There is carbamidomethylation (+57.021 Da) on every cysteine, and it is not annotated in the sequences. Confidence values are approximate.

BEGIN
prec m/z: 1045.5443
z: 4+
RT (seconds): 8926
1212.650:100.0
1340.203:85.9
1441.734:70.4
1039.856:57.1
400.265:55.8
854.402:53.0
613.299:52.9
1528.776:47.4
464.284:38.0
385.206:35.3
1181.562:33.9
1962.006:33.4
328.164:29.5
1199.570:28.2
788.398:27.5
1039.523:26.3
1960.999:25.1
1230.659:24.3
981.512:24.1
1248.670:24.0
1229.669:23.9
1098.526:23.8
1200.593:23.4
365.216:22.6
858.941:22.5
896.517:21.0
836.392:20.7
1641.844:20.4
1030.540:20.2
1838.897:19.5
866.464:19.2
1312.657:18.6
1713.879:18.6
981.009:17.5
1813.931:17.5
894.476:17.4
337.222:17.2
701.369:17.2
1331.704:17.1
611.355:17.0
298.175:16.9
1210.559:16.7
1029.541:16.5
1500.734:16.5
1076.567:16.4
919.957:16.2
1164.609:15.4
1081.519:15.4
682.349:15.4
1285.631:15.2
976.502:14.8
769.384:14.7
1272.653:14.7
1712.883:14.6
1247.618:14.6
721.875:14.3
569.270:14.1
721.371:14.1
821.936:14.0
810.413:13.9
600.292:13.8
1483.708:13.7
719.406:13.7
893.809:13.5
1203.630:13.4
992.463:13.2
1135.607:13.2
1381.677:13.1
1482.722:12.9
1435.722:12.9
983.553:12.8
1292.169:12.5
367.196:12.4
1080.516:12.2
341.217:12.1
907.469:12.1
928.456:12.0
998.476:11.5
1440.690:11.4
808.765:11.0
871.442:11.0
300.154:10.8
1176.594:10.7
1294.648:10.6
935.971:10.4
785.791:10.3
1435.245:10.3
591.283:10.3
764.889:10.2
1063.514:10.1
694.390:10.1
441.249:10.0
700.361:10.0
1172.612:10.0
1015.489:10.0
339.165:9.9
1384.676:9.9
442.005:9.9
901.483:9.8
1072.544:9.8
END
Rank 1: SPLSPMPGSPFTLSTPSAPGPLVFTALSPDSLQLSWDKPR
Probability correct: 95%
Precursor error: +2.0 ppm
Bond coverage: 23 of 39
Protein: Integrin beta (ITGB4, A0A671XA95)
Taxon: Sparus aurata
Residues the ladder does not order: S1-L3, P5-M6, P7-S9, P10-F11, S14-T15, P16-A18, P19-G20, P21-L22, P29-D30, S31-L32, W36-D37, K38-R40
Marked peaks: 1212.650 y22^2; 1340.203 y25^2; 1441.734 y12; 400.265 y3; 854.402 b9; 613.299 b6; 1528.776 y13; 464.284 int PGPLV; 385.206 b4; 1181.562 b12-18; 1962.006 y17 M+1; 1199.570 b12; 788.398 y6; 1960.999 y17; 981.512 y17^2 M+1; 1229.669 y10; 1098.526 b11; 365.216 int PGPL; 836.392 b9-18; 1641.844 y14; 1030.540 y18^2; 1312.657 b13; 1713.879 y15 M+1; 981.009 y17^2; 1813.931 y16; 701.369 y5; 1331.704 y25-17^2; 611.355 int PGPLVF; 298.175 b3; 1029.541 y8; 1500.734 b15; 1081.519 b11-18 M+1; 1712.883 y15; 721.875 y12^2 M+1; 721.371 y12^2; 893.809 y25^3; 1203.630 y22-18^2; 1135.607 y20^2; 1381.677 b14-18; 1482.722 b15-18; 367.196 b4-18; 1080.516 b11-18; 907.469 y16^2; 808.765 y22^3; 1294.648 y37^3; 764.889 y13^2; 339.165 int PGSP; 901.483 y7

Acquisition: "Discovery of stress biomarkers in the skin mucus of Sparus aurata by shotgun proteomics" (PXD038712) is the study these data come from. Organism: Sparus aurata. Sample details: material: skin mucus; treatment: hypoxia. The digestion used trypsin. These spectra were measured on Q Exactive.